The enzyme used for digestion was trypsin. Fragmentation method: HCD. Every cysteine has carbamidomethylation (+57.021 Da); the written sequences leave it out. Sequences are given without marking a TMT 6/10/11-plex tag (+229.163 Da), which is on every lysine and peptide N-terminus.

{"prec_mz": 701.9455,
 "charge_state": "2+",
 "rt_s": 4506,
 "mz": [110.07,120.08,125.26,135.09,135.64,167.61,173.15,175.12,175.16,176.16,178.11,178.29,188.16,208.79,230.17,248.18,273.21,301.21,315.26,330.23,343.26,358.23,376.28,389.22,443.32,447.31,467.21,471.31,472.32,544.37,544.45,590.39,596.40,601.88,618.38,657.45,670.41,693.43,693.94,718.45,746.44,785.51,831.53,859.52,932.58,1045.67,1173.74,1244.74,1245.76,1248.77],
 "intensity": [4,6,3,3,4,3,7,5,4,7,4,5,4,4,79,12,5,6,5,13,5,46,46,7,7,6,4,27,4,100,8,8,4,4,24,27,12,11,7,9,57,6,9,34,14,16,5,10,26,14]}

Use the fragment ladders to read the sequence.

Precursor m/z 701.9455 at 2+ works out to 1401.876 Da neutral mass.

y series from the C-terminal end, starting value H2O + H+ (19.018):
y1 376.28: +357.26 = K(+229.16)
y2 447.31: +71.03 = A
y3 544.37: +97.06 = P
y4 657.45: +113.08 = L/I
y5 785.51: +128.06 = Q
y6 932.58: +147.07 = F
y7 1045.67: +113.09 = L/I
Interval from the last y ion to the full peptide (MH+): 357.21 = Q with the terminal +229.16

b series from the N-terminal end, starting value H+ (1.007):
b1 358.23: +357.22 = Q with the terminal +229.16
b2 471.31: +113.08 = L/I
b3 618.38: +147.07 = F
b4 746.44: +128.06 = Q
b5 859.52: +113.08 = L/I
MH+ less water exceeds the last b ion by 525.35, corresponding to residues left unassigned

The assignment is QLFQLPAK, and calculation gives its mass as 1401.875 Da. Telling L from I takes more than these masses.

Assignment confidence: 99%
Identified fragments: {"Imm-F": 120.08, "whole tag": 230.17, "a1": 330.23, "b1": 358.23, "y1": 376.28, "internal-LFQ": 389.22, "a2": 443.32, "y2": 447.31, "b2": 471.31, "y3": 544.37, "a3": 590.39, "b3": 618.38, "y4": 657.45, "precursor-NH3(2+)": 693.43, "a4": 718.45, "b4": 746.44, "y5": 785.51, "a5": 831.53, "b5": 859.52, "y6": 932.58, "y7": 1045.67}